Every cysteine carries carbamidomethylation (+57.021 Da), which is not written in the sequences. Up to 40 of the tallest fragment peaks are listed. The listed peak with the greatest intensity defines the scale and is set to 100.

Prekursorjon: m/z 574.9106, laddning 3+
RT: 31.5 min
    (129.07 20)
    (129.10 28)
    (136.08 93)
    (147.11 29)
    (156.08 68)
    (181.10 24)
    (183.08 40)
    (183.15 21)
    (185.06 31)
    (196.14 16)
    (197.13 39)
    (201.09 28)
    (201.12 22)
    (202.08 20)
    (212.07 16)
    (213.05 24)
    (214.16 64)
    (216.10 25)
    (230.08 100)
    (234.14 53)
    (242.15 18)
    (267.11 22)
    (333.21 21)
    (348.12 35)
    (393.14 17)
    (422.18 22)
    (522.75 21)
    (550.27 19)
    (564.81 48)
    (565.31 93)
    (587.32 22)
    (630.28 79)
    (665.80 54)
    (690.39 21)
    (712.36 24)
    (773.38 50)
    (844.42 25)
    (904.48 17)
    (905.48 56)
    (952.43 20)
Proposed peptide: DNYAGSYCEIKHEH (firm)
Error: -0.2 ppm
Explained intensity: 40%
Cleavages seen: 7 of 13
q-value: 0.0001
Source protein: Tenascin-like protein (GL50803_0010330, A8B2G0)
Location: 244-257
Taxon: Giardia intestinalis
Neutral mass: 1721.710 Da
Order not fixed by the main ion series: D1-N2, G5-Y7, C8-I10, H12-E13
Annotation:
| m/z | ion |
|---|---|
| 156.08 | y1 |
| 422.18 | y3 |
| 550.27 | y4 |
| 952.43 | y7 |
| 630.28 | y10 2+ |
| 665.80 | y11 2+ |
| 230.08 | b2 |
| 393.14 | b3 |
| 267.11 | y2-H2O |
| 212.07 | b2-H2O |
| 213.05 | b2-NH3 |
| 202.08 | a2 |
| 216.10 | internal AGS |
| 136.08 | Imm-Y |

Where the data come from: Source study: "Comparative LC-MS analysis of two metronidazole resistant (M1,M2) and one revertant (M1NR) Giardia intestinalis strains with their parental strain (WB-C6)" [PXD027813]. The sample was obtained from Giardia lamblia ATCC 50803. Experimental condition: material: trophozoite cells; medium: TYI-S-33; strain: WB-C6; genotype: parental, metronidazole sensitive. The enzyme used for digestion was trypsin. Setup: Q Exactive Plus, HCD.